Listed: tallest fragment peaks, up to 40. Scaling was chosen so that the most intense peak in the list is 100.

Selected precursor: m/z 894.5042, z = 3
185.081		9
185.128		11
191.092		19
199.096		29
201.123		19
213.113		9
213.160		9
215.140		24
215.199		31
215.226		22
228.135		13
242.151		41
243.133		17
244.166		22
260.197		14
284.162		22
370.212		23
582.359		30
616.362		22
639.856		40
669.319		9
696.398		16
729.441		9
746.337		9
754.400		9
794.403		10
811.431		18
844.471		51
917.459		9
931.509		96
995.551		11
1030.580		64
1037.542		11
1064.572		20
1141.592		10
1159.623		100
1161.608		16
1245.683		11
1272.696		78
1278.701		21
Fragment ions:
260.197,y2
616.362,y5
729.441,y6
844.471,y7
931.509,y8
1030.580,y9
1159.623,y10
1272.696,y11
242.151,b2
370.212,b3
582.359,b5
696.398,b6
811.431,b7
995.551,b9
1141.592,y10-H2O
794.403,b7-NH3
1064.572,b10-H2O
1278.701,b12-H2O
185.128,internal-IA
201.123,internal-SL
213.160,internal-LV
215.140,internal-LT
228.135,internal-LN
243.133,internal-IE
Best match: IQQLVNDIASLTLIEVSDLNELLK
Confidence in the match: confident, 99%
Modifications: none | Chemical formula: C119H205N29O40 | Monoisotopic mass: 2680.4899 Da | Error: +0.3 ppm | Bond coverage: 14 of 23 | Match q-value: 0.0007 | From protein: Large ribosomal subunit protein bL12m (mrpl12, X1WHQ5) | Residues: 62-85 | Precursor neutral mass: 2680.491 Da | Order taken from the database: I1-Q2, L4-V5, I8-A9, S10-L13, N20-L22, L23-K24

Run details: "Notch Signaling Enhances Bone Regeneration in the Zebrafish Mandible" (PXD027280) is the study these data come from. The biological source of the sample is Danio rerio. Experimental condition: material: regenerating mandible tissue. The proteins had been digested by trypsin. Which instrument? Q Exactive HF. The peak lists were processed by MaxQuant, which moves fragments of known charge to their 1+ m/z.